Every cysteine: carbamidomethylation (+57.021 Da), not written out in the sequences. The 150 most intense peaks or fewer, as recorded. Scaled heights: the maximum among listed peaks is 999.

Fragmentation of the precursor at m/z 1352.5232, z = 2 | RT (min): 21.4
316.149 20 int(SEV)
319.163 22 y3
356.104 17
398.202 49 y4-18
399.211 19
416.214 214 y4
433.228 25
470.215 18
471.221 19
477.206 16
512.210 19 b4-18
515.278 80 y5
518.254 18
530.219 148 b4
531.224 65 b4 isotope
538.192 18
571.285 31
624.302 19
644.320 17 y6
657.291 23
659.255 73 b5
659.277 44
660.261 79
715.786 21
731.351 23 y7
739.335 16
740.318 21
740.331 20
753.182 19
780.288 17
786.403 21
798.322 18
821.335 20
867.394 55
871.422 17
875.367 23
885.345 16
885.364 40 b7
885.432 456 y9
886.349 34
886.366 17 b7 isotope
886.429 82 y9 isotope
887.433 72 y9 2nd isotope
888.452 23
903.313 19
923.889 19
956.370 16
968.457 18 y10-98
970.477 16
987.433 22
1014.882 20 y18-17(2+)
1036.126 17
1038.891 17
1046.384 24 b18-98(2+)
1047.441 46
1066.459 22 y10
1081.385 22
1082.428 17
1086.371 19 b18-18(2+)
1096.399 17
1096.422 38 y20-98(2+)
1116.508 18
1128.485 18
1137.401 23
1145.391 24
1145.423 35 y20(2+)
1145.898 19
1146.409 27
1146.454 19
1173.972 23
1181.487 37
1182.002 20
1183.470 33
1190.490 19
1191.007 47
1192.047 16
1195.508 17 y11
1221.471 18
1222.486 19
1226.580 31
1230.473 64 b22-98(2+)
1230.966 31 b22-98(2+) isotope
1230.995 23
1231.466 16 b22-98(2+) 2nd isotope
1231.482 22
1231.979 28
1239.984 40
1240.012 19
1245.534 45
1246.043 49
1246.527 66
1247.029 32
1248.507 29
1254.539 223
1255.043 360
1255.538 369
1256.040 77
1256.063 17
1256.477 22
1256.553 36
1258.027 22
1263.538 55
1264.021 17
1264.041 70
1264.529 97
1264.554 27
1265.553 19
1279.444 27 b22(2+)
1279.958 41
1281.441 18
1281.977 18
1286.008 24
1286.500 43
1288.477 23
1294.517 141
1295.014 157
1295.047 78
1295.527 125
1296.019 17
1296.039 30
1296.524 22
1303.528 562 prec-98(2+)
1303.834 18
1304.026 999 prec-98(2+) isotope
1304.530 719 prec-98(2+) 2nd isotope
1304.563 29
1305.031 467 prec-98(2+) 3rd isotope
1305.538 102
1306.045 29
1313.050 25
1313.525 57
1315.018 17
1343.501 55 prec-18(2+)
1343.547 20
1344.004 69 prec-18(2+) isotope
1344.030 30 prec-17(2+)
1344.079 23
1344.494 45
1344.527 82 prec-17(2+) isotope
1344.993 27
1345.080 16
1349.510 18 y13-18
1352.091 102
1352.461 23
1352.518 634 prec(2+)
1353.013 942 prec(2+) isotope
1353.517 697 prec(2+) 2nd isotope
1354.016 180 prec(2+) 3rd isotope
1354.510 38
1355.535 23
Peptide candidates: {"REEDEPEERS[+79.9663]GDET[+79.9663]PGSEVPGDK": "98%"}
Modifications: phosphorylation on S10 and phosphorylation on T14; Elemental formula: C101H160N30O53P2; Calculated monoisotopic mass: 2703.0222 Da; Precursor mass error: +3.6 ppm; Explained intensity: 62%; Backbone bonds with an ion: 13 of 22; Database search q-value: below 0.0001; From protein: Heterogeneous nuclear ribonucleoprotein U-like protein 2 (HNRNPUL2, Q1KMD3); Position in protein: 152-174; Taxon: Homo sapiens; Order not fixed by the main ion series: R1-E3, P6-E7, E8-D12, P15-G16, G21-D22

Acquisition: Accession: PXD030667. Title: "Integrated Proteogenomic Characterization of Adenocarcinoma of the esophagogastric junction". Biological source: Homo sapiens. The sample was digested using trypsin. MS instrument: autoflex.